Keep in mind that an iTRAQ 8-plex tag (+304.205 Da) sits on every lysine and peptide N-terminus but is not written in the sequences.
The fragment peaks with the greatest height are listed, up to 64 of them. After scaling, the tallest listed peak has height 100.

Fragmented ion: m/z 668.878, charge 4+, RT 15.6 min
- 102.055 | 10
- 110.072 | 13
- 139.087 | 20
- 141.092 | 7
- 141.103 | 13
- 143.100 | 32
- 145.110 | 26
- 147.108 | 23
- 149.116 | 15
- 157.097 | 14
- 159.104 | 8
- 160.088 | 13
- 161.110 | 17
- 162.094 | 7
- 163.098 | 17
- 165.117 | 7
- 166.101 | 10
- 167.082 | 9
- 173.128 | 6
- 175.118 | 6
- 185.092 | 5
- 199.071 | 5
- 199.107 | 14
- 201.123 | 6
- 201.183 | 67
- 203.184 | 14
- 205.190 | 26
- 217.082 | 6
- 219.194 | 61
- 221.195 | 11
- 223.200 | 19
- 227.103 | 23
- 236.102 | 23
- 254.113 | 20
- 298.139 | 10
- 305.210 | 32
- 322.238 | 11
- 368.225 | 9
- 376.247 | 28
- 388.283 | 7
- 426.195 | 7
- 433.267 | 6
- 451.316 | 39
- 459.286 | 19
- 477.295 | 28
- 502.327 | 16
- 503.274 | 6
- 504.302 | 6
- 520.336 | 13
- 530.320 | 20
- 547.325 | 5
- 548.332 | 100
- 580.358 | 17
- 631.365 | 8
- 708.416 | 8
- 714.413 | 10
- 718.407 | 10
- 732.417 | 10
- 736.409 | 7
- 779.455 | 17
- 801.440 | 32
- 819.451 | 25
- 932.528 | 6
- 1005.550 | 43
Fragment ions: 102.055: E immonium, 298.139: internal PEA, 305.210: tag ion, 376.247: b1, 426.195: internal PEAQ, 451.316: y1, 459.286: b2-H2O, 477.295: b2, 503.274: y6^2, 520.336: a3, 530.320: b3-H2O, 548.332: b3, 580.358: y2, 708.416: y3, 714.413: b5-H2O, 732.417: b5, 736.409: internal SESK, 779.455: y4, 801.440: b6-H2O, 819.451: b6, 932.528: b7, 1005.550: y6
Top hit: ATAPSSLSESKPEAQEK
Probability correct: 99%
Bonds covered: 11 of 16; Source protein: Heparin binding growth factor (A0A3Q1FMZ3); Order taken from the database: P4-S5, S8-K11, P12-E13

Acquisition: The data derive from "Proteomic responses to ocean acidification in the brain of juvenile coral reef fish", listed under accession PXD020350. The sample derives from Acanthochromis polyacanthus. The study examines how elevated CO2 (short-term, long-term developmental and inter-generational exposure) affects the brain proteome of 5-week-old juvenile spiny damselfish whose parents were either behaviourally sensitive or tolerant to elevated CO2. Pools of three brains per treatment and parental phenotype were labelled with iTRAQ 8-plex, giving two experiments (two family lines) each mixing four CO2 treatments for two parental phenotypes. Sample conditions: material: whole brain; time: juvenile, 5 weeks old; extract: protein, tryptic peptides, SCX fractionated; mixed channels: control and elevated CO2 (short-term, long-term, inter-generational) for sensitive and tolerant parental phenotypes. Proteolysis was carried out with trypsin. The measurements were made on Q Exactive HF.